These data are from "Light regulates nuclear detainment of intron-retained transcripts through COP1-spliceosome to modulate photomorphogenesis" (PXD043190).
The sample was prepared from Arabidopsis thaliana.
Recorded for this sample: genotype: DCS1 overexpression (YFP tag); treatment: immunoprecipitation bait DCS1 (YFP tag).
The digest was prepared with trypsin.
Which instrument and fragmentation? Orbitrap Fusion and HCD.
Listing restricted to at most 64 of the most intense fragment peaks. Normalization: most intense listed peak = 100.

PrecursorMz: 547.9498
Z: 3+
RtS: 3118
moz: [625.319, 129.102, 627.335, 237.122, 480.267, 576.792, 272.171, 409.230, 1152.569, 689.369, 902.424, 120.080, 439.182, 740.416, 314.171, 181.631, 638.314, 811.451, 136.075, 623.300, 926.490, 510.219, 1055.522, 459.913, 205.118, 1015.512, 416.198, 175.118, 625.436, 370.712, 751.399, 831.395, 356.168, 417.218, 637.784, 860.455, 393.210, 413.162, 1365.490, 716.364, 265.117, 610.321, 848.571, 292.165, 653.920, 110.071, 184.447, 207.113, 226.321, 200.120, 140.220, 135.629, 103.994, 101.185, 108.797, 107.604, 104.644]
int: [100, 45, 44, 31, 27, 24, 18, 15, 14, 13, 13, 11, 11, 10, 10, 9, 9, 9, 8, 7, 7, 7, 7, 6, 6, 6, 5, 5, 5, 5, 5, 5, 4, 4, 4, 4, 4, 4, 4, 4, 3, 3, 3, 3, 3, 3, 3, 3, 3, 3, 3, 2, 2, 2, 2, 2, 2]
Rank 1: TYKPPEDALFAHPR (99%)
Mods: none
Explained intensity: 78%
Backbone bonds with an ion: 12 of 13
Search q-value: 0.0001
Cleavage: one end was not made by the enzyme
Residues whose order the peaks leave open: T1-Y2
Identified fragments: 110.071 (Imm-H), 120.080 (Imm-F), 136.075 (Imm-Y), 175.118 (y1), 205.118 (y3^2), 237.122 (a2), 265.117 (b2), 272.171 (y2), 292.165 (internal-YK), 314.171 (y5^2), 356.168 (internal-FAH), 370.712 (y6^2), 393.210 (b3), 409.230 (y3), 416.198 (b7^2), 439.182 (internal-PPED), 459.913 (y12^3), 480.267 (y4), 510.219 (internal-PPEDA), 576.792 (y10^2), 623.300 (internal-PPEDAL), 625.319 (y11^2), 627.335 (y5), 689.369 (y12^2), 716.364 (b6), 740.416 (y6), 811.451 (y7), 831.395 (b7), 902.424 (b8), 926.490 (y8), 1015.512 (b9), 1055.522 (y9), 1152.569 (y10)